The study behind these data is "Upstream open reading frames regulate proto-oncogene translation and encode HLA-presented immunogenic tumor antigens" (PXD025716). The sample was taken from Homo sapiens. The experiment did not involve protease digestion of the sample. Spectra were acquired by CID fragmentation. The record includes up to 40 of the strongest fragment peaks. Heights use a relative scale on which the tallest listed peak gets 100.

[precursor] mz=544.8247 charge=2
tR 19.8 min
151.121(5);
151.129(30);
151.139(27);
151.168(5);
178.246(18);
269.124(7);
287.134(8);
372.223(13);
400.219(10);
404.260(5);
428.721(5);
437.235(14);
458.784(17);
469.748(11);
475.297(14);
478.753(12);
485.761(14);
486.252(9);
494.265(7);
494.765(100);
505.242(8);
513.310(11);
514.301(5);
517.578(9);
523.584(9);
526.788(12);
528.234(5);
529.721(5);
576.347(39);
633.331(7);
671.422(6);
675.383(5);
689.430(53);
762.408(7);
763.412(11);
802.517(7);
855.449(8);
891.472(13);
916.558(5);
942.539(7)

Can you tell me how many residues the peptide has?
Number of residues: 10.

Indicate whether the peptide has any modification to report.
No, nothing to report.

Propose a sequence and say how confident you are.
ATNILTATRK
ID confidence: very high

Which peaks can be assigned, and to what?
{"689.430": "y6", "576.347": "y5", "458.784": "y8(2+)", "475.297": "y4", "372.223": "a4", "513.310": "b5", "400.219": "b4", "287.134": "b3", "269.124": "b3-18", "802.517": "y7", "942.539": "b9", "671.422": "y6-18", "404.260": "y3", "916.558": "y8"}

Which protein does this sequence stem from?
Arf-GAP with coiled-coil, ANK repeat and PH domain-containing protein 2 (ACAP2, Q15057), residues 155 to 164.

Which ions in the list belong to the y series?
y3, y4, y5, y6, y7 and y8.